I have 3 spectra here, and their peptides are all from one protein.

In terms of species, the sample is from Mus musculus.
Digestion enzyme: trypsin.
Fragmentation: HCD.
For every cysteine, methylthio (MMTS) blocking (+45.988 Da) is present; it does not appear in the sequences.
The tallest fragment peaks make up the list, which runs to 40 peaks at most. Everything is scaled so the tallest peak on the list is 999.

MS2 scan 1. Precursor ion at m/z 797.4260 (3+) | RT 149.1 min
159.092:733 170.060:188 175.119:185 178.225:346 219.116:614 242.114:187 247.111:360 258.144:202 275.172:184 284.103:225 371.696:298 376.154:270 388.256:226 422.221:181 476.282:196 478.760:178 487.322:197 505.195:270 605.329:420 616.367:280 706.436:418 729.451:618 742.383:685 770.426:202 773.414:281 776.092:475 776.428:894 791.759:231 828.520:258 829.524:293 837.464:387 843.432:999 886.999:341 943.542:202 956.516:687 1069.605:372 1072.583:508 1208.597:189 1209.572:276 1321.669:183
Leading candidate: M[Oxidation]VEEIVKYEALLLTHETSIR, 99%
Peak assignments: y1 175.119, y4 476.282, y5 605.329, y6 742.383, y6^2+ 371.696, y7 843.432, y7^2+ 422.221, y8 956.516, y8^2+ 478.760, y9 1069.605, y13^2+ 773.414, y14^2+ 837.464, y15^2+ 886.999, y16^2+ 943.542, y18^2+ 1072.583, b2 247.111, b3 376.154, b4 505.195, b10 1208.597, b11 1321.669, a2 219.116, precursor-CH4SO^3+ 776.092, precursor-CH4SO^3+ isotope 776.428
Probable co-eluting peptide: WNENVHCLSEDSTVLEVLQK [z=3] - y2 275.172, y3 388.256, y4 487.322, y5 616.367, y6 729.451, y7 828.520

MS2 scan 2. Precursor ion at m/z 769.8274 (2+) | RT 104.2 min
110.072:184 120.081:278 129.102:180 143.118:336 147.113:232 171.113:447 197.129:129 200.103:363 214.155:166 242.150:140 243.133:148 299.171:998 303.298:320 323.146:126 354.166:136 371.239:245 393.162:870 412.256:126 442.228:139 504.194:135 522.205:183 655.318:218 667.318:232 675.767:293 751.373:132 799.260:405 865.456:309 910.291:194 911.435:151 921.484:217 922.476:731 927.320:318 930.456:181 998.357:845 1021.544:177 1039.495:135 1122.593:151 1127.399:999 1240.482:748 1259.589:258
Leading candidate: VAQLEAQCQEPCK, 99%
Peak assignments: y1 147.113, y3 393.162, y4 522.205, y6 799.260, y7 927.320, y8 998.357, y9 1127.399, y10 1240.482, b2 171.113, b3 299.171, b4 412.256, y1-H2O 129.102, y4-H2O 504.194, y7-NH3 910.291, y11-H2O^2+ 675.767, a2 143.118, int AQ 200.103, int QL-CO 214.155, int QL 242.150, int LE 243.133, int AQLE 442.228

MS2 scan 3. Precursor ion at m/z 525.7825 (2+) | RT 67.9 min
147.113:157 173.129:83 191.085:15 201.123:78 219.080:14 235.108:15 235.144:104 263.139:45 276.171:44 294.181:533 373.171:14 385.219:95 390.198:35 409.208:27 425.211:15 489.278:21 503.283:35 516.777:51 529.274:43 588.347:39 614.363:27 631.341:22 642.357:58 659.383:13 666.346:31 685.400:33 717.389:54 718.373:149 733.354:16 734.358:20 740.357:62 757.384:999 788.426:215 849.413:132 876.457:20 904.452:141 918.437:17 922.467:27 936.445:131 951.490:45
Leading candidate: RIDGSLDFK, 99%
Peak assignments: y1 147.113, y2 294.181, y3 409.208, y6 666.346, b3 385.219, b5 529.274, b6 642.357, b7 757.384, b8 904.452, y2-H2O 276.171, b4-NH3 425.211, b7-NH3 740.357, a6 614.363, a8 876.457, precursor-H2O^2+ 516.777, int SL-CO 173.129, int SL 201.123, int IDGS 373.171

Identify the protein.
Fibrinogen gamma chain (Fgg, Q8VCM7).

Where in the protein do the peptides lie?
MVEEIVKYEALLLTHETSIR (114-133), VAQLEAQCQEPCK (153-165), RIDGSLDFK (222-230).

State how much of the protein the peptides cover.
The protein has 436 residues and they cover 42 of them (10%).